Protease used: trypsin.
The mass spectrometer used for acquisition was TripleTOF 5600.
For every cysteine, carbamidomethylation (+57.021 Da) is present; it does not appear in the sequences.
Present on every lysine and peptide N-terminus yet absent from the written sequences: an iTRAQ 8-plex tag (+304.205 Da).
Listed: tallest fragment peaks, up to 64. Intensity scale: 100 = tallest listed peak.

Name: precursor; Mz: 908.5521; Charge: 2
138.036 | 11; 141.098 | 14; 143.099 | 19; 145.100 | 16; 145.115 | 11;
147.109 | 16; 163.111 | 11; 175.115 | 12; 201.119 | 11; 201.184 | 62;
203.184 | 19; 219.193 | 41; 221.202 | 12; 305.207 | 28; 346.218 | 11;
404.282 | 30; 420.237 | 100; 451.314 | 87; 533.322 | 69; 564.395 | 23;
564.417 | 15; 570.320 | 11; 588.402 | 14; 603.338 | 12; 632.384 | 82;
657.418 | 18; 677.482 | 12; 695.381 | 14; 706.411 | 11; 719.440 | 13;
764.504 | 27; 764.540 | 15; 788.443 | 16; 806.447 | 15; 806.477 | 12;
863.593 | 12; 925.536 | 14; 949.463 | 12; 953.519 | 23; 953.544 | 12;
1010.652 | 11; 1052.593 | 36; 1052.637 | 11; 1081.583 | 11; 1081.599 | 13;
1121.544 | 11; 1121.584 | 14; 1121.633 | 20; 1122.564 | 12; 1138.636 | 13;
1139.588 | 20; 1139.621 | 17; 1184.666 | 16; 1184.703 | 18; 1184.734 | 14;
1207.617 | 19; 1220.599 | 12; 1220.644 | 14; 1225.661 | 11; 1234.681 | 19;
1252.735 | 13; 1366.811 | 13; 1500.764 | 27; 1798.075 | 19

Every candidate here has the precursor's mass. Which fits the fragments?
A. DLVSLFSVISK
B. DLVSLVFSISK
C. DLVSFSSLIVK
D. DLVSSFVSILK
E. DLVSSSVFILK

Selected: D, DLVSSFVSILK. Matches among the b and y ions: 5 for A, 5 for B, 7 for C, 14 for D and 10 for E.

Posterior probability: 0.99
Peaks accounted for: b(1) (420.237); y(1) (451.314); b(2) (533.322); y(2) (564.395); b(3) (632.384); y(3) (677.482); y(4) (764.504); b(5)-H2O (788.443); b(5) (806.447); y(5) (863.593); b(6) (953.519); y(6) (1010.652); b(7) (1052.593); b(8)-H2O (1121.633); b(8) (1139.621); y(8) (1184.734); b(9)-H2O (1234.681)